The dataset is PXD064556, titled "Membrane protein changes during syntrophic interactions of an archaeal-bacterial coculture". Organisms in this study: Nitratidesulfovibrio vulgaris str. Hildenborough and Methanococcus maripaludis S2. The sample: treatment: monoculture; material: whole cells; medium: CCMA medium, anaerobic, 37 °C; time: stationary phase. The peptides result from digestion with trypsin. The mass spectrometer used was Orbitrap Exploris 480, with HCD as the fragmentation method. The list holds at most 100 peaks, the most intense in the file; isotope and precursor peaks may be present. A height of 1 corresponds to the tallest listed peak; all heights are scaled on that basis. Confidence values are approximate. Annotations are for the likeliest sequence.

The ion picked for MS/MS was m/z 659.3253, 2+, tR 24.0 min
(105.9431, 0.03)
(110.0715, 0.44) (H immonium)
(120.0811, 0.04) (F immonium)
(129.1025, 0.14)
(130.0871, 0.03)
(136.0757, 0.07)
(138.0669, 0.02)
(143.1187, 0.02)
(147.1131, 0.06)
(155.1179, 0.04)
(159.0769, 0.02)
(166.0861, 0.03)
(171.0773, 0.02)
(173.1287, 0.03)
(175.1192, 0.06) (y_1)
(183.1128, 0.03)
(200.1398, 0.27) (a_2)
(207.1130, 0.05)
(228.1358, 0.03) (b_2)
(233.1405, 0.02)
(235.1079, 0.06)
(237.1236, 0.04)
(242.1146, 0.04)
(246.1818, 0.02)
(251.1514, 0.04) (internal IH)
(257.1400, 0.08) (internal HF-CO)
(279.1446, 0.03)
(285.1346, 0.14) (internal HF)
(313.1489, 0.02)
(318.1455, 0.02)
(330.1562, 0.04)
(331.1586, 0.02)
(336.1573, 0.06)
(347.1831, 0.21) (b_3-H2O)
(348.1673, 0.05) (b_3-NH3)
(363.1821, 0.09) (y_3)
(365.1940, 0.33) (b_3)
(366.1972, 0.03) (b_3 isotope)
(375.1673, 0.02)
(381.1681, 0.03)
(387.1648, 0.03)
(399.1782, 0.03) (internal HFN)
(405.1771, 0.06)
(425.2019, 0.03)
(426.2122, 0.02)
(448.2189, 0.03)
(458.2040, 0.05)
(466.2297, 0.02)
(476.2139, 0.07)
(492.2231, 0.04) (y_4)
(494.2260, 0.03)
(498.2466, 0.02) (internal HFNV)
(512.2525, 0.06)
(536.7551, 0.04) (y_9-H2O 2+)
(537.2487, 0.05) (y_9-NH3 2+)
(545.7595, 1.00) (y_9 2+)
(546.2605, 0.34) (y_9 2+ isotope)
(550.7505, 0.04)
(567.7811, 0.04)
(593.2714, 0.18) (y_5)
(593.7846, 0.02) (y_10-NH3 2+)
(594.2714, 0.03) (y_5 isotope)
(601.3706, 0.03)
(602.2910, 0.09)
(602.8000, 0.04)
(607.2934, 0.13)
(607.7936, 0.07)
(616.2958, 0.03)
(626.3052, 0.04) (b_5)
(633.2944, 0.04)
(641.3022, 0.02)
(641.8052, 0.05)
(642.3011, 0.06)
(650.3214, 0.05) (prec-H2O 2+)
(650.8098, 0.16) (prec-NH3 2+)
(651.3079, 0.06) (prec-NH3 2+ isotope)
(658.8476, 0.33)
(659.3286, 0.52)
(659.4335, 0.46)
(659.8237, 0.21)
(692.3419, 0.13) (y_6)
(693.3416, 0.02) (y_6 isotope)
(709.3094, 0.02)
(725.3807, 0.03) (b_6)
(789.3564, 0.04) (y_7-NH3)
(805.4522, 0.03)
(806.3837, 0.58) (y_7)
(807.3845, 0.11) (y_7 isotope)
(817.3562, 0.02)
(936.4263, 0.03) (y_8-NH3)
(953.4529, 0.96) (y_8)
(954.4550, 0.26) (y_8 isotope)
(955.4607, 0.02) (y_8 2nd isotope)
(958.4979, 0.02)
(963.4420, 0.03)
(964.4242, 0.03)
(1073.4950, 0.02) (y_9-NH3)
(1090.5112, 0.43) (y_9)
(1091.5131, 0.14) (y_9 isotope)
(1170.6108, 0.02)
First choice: NIHFNVTEMGR, 0.99
PTMs: none
Elemental formula: C56H88N18O17S
Mass error: +4.9 ppm
Matched intensity: 64%
Cleavages seen: 8 of 10
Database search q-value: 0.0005
From protein: Conserved archaeal protein (MMP0141, Q6M0X7)
Residues: 12-22
Organism: Methanococcus maripaludis
Observed mass: 1316.636 Da
Peptide ends: one end was not made by the enzyme